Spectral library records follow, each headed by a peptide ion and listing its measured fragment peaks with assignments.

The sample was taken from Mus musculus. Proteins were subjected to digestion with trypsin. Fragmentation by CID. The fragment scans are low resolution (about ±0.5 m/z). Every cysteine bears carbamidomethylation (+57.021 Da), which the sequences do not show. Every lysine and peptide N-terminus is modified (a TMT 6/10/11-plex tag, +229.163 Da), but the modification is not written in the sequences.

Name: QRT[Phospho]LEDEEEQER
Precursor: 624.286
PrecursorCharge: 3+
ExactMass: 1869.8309
masses: [257.81,299.19,323.19,333.84,348.26,355.55,420.37,429.11,432.10,442.02,455.27,469.34,477.78,486.85,514.69,526.66,542.09,543.46,544.72,551.15,553.02,557.57,558.98,560.01,561.12,566.27,568.29,570.74,575.20,576.96,579.93,582.20,585.69,597.70,599.71,601.91,602.86,604.62,606.10,607.06,608.74,612.43,613.34,615.30,618.20,655.59,671.53,690.15,720.29,735.37,799.62,800.35,801.17,808.18,809.02,819.11,820.20,827.21,858.06,925.16,934.17,935.19,990.24,1176.52]
heights: [0.040,0.198,0.051,0.046,0.130,0.091,0.085,0.069,0.073,0.039,0.055,0.175,0.305,0.149,0.053,0.373,0.076,0.057,0.049,0.044,0.109,0.051,0.290,0.048,0.107,0.311,0.045,0.039,1.000,0.101,0.173,0.067,0.341,0.553,0.284,0.045,0.069,0.047,0.171,0.132,0.046,0.091,0.065,0.242,0.196,0.040,0.125,0.082,0.067,0.114,0.119,0.051,0.078,0.062,0.140,0.187,0.041,0.040,0.042,0.056,0.142,0.043,0.041,0.106]
label: [null,"b3-H3PO4^2",null,null,"b3^2","b4-H3PO4^2","b5-H3PO4^2",null,"y3",null,null,"b5^2","b6-H3PO4^2",null,null,"b6^2","b7-H3PO4^2",null,null,null,null,null,null,null,"y4",null,null,null,null,null,null,null,null,null,null,null,null,null,null,null,null,null,null,null,"precursor-H2O^3","b8^2","b9-H3PO4^2","y5","b9^2","b10-H3PO4^2","b11-H3PO4^2",null,"y6-H2O","b4",null,"y6","y6+i",null,null,null,"y7","y7+i",null,"y9"]
Certainty: high

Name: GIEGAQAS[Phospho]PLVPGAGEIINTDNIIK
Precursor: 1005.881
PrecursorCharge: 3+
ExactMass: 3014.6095
masses: [376.22,377.27,489.52,525.10,618.02,638.20,716.33,752.17,785.07,831.22,833.94,842.73,856.08,882.94,891.84,892.70,904.71,925.24,926.24,932.28,949.68,953.35,957.28,961.01,961.71,979.32,985.57,986.98,988.39,990.29,994.06,1029.35,1030.49,1046.29,1047.39,1083.28,1091.80,1093.26,1116.82,1122.47,1140.90,1148.19,1159.61,1160.44,1195.16,1196.34,1215.60,1233.31,1234.48,1235.66,1263.75,1264.72,1271.96,1272.79,1308.43,1309.80,1312.65,1321.13,1332.51,1333.51,1334.51,1683.63,1684.79,1685.71]
heights: [0.080,0.030,0.104,0.028,0.042,0.044,0.023,0.017,0.021,0.027,0.248,1.000,0.022,0.018,0.034,0.028,0.018,0.031,0.023,0.031,0.017,0.020,0.022,0.025,0.019,0.019,0.044,0.023,0.037,0.044,0.056,0.020,0.018,0.029,0.039,0.023,0.026,0.028,0.021,0.020,0.019,0.017,0.028,0.023,0.021,0.017,0.028,0.022,0.050,0.043,0.021,0.193,0.023,0.022,0.037,0.073,0.022,0.121,0.385,0.342,0.153,0.022,0.038,0.021]
label: ["y1",null,"y2",null,null,null,"y4",null,null,null,"y14-NH3^2 or y14-H2O^2","y14^2",null,null,"y15^2",null,null,null,null,"y6",null,null,null,null,null,null,"b18^2",null,null,null,null,null,null,null,null,null,null,"b20^2",null,null,null,null,"y8","y8+i","y22-H3PO4^2",null,null,null,"b11-H3PO4","b11-H3PO4+i",null,null,null,null,null,null,null,"b24^2","b11","b11+i",null,null,null,null]
Certainty: high

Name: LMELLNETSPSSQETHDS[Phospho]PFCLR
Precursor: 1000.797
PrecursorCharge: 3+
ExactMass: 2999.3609
masses: [603.19,692.24,693.24,716.29,717.21,729.88,761.33,762.25,778.84,780.12,812.82,813.68,821.75,822.39,829.29,830.35,841.03,859.12,860.11,861.92,865.52,871.12,876.21,877.11,914.76,916.33,943.26,944.30,947.63,950.99,952.53,956.61,974.40,976.67,983.28,989.23,1014.22,1015.10,1062.53,1071.54,1072.43,1073.80,1084.92,1097.98,1106.36,1114.30,1115.37,1155.12,1169.78,1173.40,1174.45,1212.22,1242.44,1243.36,1244.29,1260.47,1261.58,1262.65,1277.54,1357.58,1365.50,1414.08,1643.61,1789.70]
heights: [0.179,0.694,0.302,0.188,0.077,0.073,0.161,0.070,0.103,0.069,0.109,0.084,0.167,0.211,0.261,0.196,0.096,0.150,0.087,0.085,0.141,0.279,0.152,0.130,0.108,0.127,0.140,0.095,0.156,0.085,0.108,0.344,0.326,0.098,0.172,0.350,0.099,0.075,0.090,0.331,0.448,0.152,0.156,0.190,1.000,0.077,0.079,0.107,0.140,0.149,0.133,0.092,0.136,0.160,0.133,0.176,0.250,0.071,0.105,0.092,0.088,0.146,0.088,0.080]
label: ["b3","y5","y5+i","b4","b4+i",null,"y6-H3PO4","y6-H3PO4+i","y12^2",null,null,null,null,"y13^2","b5",null,null,"y6","y6+i","y14-H2O^2","y15-H3PO4^2","y14^2","y7-H3PO4",null,"y15^2",null,null,null,null,null,null,null,"y7",null,null,null,"b16^2",null,"b17-H2O^2","b17^2","b7",null,null,null,"b18-H3PO4^2","y9-H3PO4",null,"b18^2",null,"b8","b8+i","y9","b9-H2O","y10-H3PO4","y10-H3PO4+i","b9",null,null,"b20^2","b10",null,"b22^2","y13",null]
Certainty: high

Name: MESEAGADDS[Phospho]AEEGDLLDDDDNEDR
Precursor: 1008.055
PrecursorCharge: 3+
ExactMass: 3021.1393
masses: [638.39,648.10,702.97,706.18,707.23,758.64,760.93,763.19,767.04,767.74,777.18,778.23,816.15,816.87,825.81,834.19,844.23,853.68,861.10,878.06,879.07,893.61,899.06,900.26,901.17,902.10,903.11,905.20,906.43,909.74,910.49,924.27,950.34,954.57,958.21,959.39,963.83,983.90,993.12,994.17,995.30,1015.74,1020.18,1027.11,1085.70,1106.19,1107.18,1112.45,1123.90,1135.19,1159.41,1219.32,1220.28,1275.38,1276.48,1367.25,1368.00,1391.40,1392.52,1502.51,1503.47,1504.60,1632.41,1804.39]
heights: [0.125,0.090,0.221,0.283,0.105,0.097,0.354,0.158,0.110,0.177,0.240,0.138,0.086,0.132,0.118,0.118,0.091,0.580,0.084,0.280,0.146,0.103,0.092,0.097,0.112,0.172,0.094,0.508,0.278,0.168,0.228,0.192,0.099,0.130,0.147,0.321,0.148,0.167,1.000,0.758,0.123,0.210,0.123,0.083,0.120,0.448,0.364,0.093,0.089,0.089,0.089,0.154,0.184,0.120,0.156,0.158,0.135,0.167,0.178,0.286,0.285,0.119,0.098,0.093]
label: [null,"y5",null,"b4","b4+i",null,"y13^2","y6","b13-H3PO4^2",null,"b5","b5+i",null,null,null,"b6",null,"b15-H3PO4^2","y7-NH3 or y15^2","y7","y7+i",null,null,null,null,"b15^2",null,"b7",null,"b16-H3PO4^2",null,null,null,null,null,null,null,null,"y8","y8+i",null,"b17^2","b8",null,"y19-H2O^2","y9","y9+i",null,null,"b9",null,"y10",null,"b11-H3PO4",null,null,null,"y12","y12+i","b12 or y13-H2O",null,null,"y14-NH3",null]
Certainty: high